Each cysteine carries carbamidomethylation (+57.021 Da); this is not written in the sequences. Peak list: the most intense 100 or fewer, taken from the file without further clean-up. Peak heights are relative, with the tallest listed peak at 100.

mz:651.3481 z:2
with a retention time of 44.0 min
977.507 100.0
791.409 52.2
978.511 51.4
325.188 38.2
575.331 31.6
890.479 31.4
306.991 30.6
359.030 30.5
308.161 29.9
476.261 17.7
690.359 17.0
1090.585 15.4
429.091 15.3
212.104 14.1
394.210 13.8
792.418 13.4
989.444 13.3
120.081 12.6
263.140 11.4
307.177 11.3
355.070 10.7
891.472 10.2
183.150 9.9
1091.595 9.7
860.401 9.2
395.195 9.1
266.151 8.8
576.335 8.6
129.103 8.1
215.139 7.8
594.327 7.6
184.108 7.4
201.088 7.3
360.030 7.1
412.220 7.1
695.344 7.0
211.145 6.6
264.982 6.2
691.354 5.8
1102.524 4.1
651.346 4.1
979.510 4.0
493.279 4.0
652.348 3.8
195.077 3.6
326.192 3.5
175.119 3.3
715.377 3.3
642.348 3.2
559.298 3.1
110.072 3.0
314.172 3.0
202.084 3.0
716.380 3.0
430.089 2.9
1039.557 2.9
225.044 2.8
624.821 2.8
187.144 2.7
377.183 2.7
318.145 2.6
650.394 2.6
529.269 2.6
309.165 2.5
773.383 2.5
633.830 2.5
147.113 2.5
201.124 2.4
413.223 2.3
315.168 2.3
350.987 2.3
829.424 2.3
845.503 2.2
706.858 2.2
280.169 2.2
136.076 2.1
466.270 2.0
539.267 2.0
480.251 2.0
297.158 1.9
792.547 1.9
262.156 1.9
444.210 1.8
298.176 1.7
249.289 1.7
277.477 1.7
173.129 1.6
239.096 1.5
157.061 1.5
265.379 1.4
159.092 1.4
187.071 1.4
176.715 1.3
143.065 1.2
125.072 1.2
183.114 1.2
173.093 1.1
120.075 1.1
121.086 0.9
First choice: NPISVTDVGRPF (0.99)
Modifications: none
Molecular formula: C58H92N16O18
Theoretical neutral mass: 1300.6776 Da
Error: +3.1 ppm
Share of listed intensity explained: 67%
Cleavages seen: 9 of 11
Observed mass: 1300.682 Da
Stretches of unproven order: G9-R10, P11-F12
Marked peaks: 120.08 -> immonium F, 121.09 -> immonium F 13C, 173.13 -> internal-IS-CO, 183.11 -> internal-IS-H2O, 183.15 -> internal-PI-CO, 184.11 -> a2+, 195.08 -> b2-NH3+, 201.12 -> internal-IS, 211.15 -> internal-PI, 212.10 -> b2+, 263.14 -> y2+, 280.17 -> internal-PIS-H2O, 298.18 -> internal-PIS, 307.18 -> b3-H2O+, 308.16 -> b3-NH3+, 309.17 -> b3-NH3+ 13C, 325.19 -> b3+, 326.19 -> b3+ 13C, 394.21 -> b4-H2O+, 395.20 -> b4-NH3+, 412.22 -> b4+, 413.22 -> b4+ 13C, 476.26 -> y4+, 480.25 -> y9-H2O++, 493.28 -> b5-H2O+, 575.33 -> y5+, 576.34 -> y5+ 13C, 594.33 -> y11++, 642.35 -> precursor-H2O++, 651.35 -> precursor++, 690.36 -> y6+, 791.41 -> y7+, 792.42 -> y7+ 13C, 890.48 -> y8+, 977.51 -> y9+, 978.51 -> y9+ 13C, 979.51 -> y9+ 13C2, 1039.56 -> b10+, 1090.59 -> y10+, 1091.60 -> y10+ 13C

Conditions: Sample species: Homo sapiens. The fragments were produced by HCD.